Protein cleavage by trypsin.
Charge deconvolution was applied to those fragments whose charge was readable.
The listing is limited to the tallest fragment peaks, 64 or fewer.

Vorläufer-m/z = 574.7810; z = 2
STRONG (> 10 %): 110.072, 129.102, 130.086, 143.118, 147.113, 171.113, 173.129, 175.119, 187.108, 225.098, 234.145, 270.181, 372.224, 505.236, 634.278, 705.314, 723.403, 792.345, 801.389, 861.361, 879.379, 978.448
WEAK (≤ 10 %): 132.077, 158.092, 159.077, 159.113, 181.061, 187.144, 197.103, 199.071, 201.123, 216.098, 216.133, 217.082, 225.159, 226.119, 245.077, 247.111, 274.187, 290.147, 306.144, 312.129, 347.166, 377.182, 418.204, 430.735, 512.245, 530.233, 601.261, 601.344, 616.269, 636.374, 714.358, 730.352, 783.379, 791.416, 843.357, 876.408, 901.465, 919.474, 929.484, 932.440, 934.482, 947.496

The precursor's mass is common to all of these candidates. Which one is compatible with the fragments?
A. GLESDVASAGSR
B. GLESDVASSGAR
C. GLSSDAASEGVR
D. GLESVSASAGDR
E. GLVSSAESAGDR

Choice E (GLVSSAESAGDR). b and y ions that find a matching peak: 3 for A, 3 for B, 4 for C, 7 for D and 12 for E.

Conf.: 99%
Ion assignments:
y9: 879.379
a2: 143.118
y1: 175.119
b2: 171.113
y8: 792.345
y5: 505.236
y6: 634.278
y7: 705.314
y10: 978.448
int VS: 187.108
y9-H2O: 861.361
b3: 270.181
y3: 347.166
y4: 418.204
int SAG: 216.098
int ES: 217.082
int VS-CO: 159.113
y1-NH3: 158.092
int SA: 159.077
y2: 290.147
y6-H2O: 616.269
int ES-H2O: 199.071